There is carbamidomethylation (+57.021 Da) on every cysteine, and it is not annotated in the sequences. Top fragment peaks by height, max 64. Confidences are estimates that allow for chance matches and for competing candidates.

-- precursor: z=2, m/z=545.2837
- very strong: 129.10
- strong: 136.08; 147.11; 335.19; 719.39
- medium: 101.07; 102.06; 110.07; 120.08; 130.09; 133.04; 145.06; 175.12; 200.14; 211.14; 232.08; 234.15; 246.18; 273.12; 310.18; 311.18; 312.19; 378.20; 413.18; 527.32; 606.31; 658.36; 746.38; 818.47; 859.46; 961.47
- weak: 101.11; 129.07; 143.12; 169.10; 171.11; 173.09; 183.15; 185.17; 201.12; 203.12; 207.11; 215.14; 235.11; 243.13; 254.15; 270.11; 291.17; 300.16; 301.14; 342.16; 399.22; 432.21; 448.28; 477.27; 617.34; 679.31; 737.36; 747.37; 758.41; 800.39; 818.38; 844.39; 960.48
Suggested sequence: KTSDPWEVK
Probability: 0.99
Other candidates: none in contention
Chemical formula: C49H76N12O16; Intensity explained: 29%; Protein: Myelin transcription factor 1-like protein (LOC116295369, A0A6P8HUE4); Residues: 18-26; Neutral mass: 1088.553 Da
Peaks accounted for:
| m/z | ion |
|---|---|
| 101.11 | a1 |
| 102.06 | imm E |
| 129.10 | y1-H2O |
| 130.09 | y1-NH3 |
| 147.11 | y1 |
| 246.18 | y2 |
| 300.16 | b3-NH3 |
| 432.21 | b4 |
| 658.36 | y5 |
| 844.39 | b7 |
| 961.47 | y8 |

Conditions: The sample was taken from Actinia fragacea. Recorded for this sample: extract: SDT buffer protein extract, trypsin digest. Protease for the digest: trypsin. Acquisition: HCD on Q Exactive HF.